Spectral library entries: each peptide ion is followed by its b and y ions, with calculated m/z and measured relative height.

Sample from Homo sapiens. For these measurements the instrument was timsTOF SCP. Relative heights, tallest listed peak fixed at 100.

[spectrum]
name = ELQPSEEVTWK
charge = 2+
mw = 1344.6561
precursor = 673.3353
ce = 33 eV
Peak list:
434.240 100 <y3> / 333.192 85 <y2> / 371.193 84 <b3> / 533.308 56 <y4> / 662.351 55 <y5> / 878.425 54 <y7> / 813.362 45 <b7> / 975.478 42 <y8> / 1103.537 42 <y9> / 243.134 31 <b2> /
791.393 21 <y6>

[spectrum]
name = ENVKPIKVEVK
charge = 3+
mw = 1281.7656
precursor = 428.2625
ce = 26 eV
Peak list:
715.471 100 <y6> / 474.292 62 <y4> / 375.224 62 <y3> / 406.766 53 <y7++> / 602.387 50 <y5> / 519.303 47 <b9++> / 470.813 44 <y8++> / 577.369 35 <y10++> / 568.309 31 <b5> / 812.524 28 <y7> /
246.181 25 <y2> / 681.393 12 <b6>

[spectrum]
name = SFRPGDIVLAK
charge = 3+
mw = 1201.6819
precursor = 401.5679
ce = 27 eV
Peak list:
660.310 100 <b6> / 484.798 79 <y9++> / 430.302 68 <y4> / 773.394 58 <b7> / 391.209 51 <b3> / 543.386 49 <y5> / 872.462 37 <b8> / 331.234 36 <y3> / 545.283 21 <b5>

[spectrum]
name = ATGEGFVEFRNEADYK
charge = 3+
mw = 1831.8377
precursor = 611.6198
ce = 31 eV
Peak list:
830.884 100 <y14++> / 547.767 47 <b10++> / 586.273 43 <y9++> / 310.176 33 <y2> / 425.203 27 <y3> / 737.852 27 <y12++> / 521.751 25 <y8++> / 1171.538 23 <y9> / 881.408 23 <y15++> / 496.240 15 <y4> /
895.427 11 <y7>

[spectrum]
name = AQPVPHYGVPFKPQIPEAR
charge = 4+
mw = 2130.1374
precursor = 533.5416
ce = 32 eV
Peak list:
472.251 100 <y4> / 405.727 84 <y7++> / 810.447 84 <y7> / 819.941 75 <y14++> / 793.399 62 <b7> / 1182.663 56 <y10> / 591.835 55 <y10++> / 469.775 46 <y8++> / 246.156 45 <y2> / 1338.753 44 <y12> /
868.468 41 <y15++> / 713.394 37 <y6> / 641.369 37 <y11++> / 669.880 37 <y12++> / 585.336 27 <y5> / 751.412 24 <y13++> / 938.542 24 <y8> / 1501.816 15 <y13> / 375.199 5 <y3>